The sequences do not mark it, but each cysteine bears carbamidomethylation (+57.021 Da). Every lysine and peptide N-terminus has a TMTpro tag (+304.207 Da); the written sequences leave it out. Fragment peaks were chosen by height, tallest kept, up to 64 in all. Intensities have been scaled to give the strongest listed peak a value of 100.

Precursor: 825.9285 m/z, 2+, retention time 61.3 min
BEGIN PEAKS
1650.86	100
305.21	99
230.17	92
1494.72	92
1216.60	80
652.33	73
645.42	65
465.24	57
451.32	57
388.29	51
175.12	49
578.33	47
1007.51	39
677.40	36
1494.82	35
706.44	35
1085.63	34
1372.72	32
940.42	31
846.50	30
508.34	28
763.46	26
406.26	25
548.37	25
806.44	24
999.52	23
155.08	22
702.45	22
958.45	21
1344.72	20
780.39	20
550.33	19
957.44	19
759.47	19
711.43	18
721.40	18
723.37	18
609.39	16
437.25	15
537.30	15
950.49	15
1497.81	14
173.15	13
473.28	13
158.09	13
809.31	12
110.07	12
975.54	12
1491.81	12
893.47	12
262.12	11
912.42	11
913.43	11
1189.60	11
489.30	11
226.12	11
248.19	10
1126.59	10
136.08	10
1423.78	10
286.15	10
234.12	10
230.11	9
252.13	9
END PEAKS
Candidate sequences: {"TMDAGCKPY": 0.85, "something unlisted": 0.15}
Calculated monoisotopic mass: 1649.8402 Da | Precursor mass error: +1.3 ppm | Matched intensity: 22% | Cleavages seen: 7 of 8 | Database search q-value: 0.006 | From protein: Dual specificity mitogen-activated protein kinase kinase 3 (Map2k3, O09110) | Residues: 222-230 | Organism: Mus musculus | Observed mass: 1649.842 Da | Order taken from the database: P8-Y9
Annotated peaks:
305.21  cleaved tag
652.33  b3
1372.72  b7
940.42  b6
406.26  b1
999.52  y6
1344.72  a7
780.39  b5
711.43  y3
723.37  b4
537.30  b2
912.42  a6
913.43  a6 13C
136.08  immonium Y

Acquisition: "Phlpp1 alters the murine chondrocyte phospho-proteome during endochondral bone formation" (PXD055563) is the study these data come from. The sample comes from Mus musculus. Experimental condition: material: chondrocytes; extract: total protein (unenriched); fraction: 05. The sample was digested using trypsin. The peptides were measured on Orbitrap Fusion Lumos.